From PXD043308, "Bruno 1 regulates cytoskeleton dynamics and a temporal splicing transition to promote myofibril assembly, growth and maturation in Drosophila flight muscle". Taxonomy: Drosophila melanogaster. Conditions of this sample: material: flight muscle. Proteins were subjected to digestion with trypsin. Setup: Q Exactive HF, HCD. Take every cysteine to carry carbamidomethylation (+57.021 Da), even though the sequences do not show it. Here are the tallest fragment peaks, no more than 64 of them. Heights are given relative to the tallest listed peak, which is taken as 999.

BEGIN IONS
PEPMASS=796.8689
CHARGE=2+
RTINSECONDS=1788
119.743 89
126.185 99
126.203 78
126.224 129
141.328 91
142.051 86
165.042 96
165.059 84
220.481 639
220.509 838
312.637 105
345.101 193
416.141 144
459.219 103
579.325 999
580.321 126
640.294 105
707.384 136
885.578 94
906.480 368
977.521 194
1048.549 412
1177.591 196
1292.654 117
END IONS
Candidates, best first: {"DDNAEAAAQQPPHTK": 0.99}
Modified residues: none; Precursor error: +0.4 ppm; Explained intensity: 48%; Bond coverage: 7 of 14; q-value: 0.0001; Protein: Sterile20-like kinase, isoform B (Slik, Q9W179)
Explained peaks: y5+ = 579.33; y10+ = 1048.55; y8+ = 906.48; y11+ = 1177.59; y9+ = 977.52; b3+ = 345.10; b4+ = 416.14; y6+ = 707.38